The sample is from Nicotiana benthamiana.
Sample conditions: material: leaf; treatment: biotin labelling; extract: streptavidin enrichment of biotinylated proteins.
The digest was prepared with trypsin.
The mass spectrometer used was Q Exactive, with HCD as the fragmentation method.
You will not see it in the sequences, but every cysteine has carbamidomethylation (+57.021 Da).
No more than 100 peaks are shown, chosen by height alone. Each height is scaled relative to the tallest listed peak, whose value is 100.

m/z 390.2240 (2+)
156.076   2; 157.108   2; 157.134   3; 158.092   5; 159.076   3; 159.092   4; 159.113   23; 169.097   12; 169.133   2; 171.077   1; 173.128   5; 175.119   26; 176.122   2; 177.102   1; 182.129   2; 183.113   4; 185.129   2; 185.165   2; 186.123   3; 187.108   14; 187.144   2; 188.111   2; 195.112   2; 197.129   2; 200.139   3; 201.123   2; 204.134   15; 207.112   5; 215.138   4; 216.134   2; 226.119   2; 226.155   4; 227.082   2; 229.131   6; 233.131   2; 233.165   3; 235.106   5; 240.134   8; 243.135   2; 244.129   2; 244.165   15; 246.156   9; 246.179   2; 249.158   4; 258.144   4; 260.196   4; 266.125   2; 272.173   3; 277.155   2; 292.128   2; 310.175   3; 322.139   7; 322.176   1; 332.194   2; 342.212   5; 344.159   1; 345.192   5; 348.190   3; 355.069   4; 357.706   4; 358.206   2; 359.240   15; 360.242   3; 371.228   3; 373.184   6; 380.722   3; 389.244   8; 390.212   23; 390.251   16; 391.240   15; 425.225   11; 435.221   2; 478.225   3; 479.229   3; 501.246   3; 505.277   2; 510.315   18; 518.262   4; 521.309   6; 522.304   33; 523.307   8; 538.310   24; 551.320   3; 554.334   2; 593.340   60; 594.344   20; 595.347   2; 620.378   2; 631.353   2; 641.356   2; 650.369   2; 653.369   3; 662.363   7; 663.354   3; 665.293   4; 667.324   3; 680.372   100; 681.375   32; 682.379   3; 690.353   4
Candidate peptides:
- VSAYIAR, probability 0.99
Molecular formula: C35H58N10O10
Theoretical neutral mass: 778.4337 Da
Stretches of unproven order: none
Assignments:
m/z 157.11: y1-H2O
m/z 157.13: internal-IA-CO
m/z 158.09: y1-NH3
m/z 159.08: internal-SA
m/z 159.11: a2
m/z 169.10: b2-H2O
m/z 175.12: y1
m/z 176.12: y1 isotope
m/z 185.13: internal-IA
m/z 187.11: b2
m/z 188.11: b2 isotope
m/z 207.11: internal-AY-CO
m/z 229.13: y2-NH3
m/z 235.11: internal-AY
m/z 240.13: b3-H2O
m/z 246.16: y2
m/z 249.16: internal-YI-CO
m/z 258.14: b3
m/z 277.16: internal-YI
m/z 322.14: internal-SAY
m/z 342.21: y3-NH3
m/z 348.19: internal-AYI
m/z 359.24: y3
m/z 360.24: y3 isotope
m/z 435.22: internal-SAYI
m/z 505.28: y4-NH3
m/z 522.30: y4
m/z 523.31: y4 isotope
m/z 593.34: y5
m/z 594.34: y5 isotope
m/z 595.35: y5 2nd isotope
m/z 662.36: y6-H2O
m/z 680.37: y6
m/z 681.38: y6 isotope
m/z 682.38: y6 2nd isotope